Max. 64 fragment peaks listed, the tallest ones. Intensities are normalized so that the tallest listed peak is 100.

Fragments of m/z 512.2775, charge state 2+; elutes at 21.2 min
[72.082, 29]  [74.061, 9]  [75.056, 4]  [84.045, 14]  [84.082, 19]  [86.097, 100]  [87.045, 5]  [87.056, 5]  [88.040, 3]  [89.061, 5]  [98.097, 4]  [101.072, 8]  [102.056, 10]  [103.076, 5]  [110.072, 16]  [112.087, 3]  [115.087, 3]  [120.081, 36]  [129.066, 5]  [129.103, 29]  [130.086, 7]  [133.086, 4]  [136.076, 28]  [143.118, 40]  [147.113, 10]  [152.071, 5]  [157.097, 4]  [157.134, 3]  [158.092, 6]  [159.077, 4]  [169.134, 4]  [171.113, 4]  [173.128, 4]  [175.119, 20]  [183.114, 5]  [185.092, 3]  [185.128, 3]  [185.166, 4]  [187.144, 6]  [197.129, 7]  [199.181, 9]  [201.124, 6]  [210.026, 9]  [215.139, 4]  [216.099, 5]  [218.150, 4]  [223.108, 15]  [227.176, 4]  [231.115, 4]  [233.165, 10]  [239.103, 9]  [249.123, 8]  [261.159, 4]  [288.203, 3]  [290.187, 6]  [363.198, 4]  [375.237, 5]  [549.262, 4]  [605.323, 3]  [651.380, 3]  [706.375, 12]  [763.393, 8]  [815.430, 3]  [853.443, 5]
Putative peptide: (cam)-IFTIESTR [very low]
Precursor neutral mass: 1022.540 Da
Explained peaks:
[72.082, 29][?]  [74.061, 9][Imm-T]  [75.056, 4][?]  [84.045, 14][Imm-E-H2O]  [84.082, 19][?]  [86.097, 100][Imm-L/I]  [87.045, 5][?]  [87.056, 5][?]  [88.040, 3][?]  [89.061, 5][?]  [98.097, 4][?]  [101.072, 8][?]  [102.056, 10][Imm-E]  [103.076, 5][?]  [110.072, 16][?]  [112.087, 3][Imm-R-NH3]  [115.087, 3][?]  [120.081, 36][Imm-F]  [129.066, 5][?]  [129.103, 29][?]  [130.086, 7][?]  [133.086, 4][?]  [136.076, 28][?]  [143.118, 40][a1]  [147.113, 10][?]  [152.071, 5][?]  [157.097, 4][?]  [157.134, 3][?]  [158.092, 6][y1-NH3]  [159.077, 4][?]  [169.134, 4][?]  [171.113, 4][b1]  [173.128, 4][?]  [175.119, 20][y1]  [183.114, 5][?]  [185.092, 3][?]  [185.128, 3][?]  [185.166, 4][?]  [187.144, 6][?]  [197.129, 7][?]  [199.181, 9][?]  [201.124, 6][?]  [210.026, 9][?]  [215.139, 4][?]  [216.099, 5][?]  [218.150, 4][?]  [223.108, 15][?]  [227.176, 4][?]  [231.115, 4][?]  [233.165, 10][?]  [239.103, 9][?]  [249.123, 8][?]  [261.159, 4][?]  [288.203, 3][?]  [290.187, 6][a2]  [363.198, 4][y3]  [375.237, 5][?]  [549.262, 4][?]  [605.323, 3][y5]  [651.380, 3][?]  [706.375, 12][y6]  [763.393, 8][?]  [815.430, 3][?]  [853.443, 5][y7]

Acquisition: The sample was sourced from Homo sapiens. The sample: run type: fraction series; strain: 143B osteosarcoma-derived cybrid; genotype: lacking mitochondrial MT-CO1 (Cox1); extract: blue-native gel slice, in-gel tryptic digest; fraction: 37. The protein sample was treated with trypsin for digestion. Tandem mass spectra were obtained on Q Exactive by means of HCD fragmentation.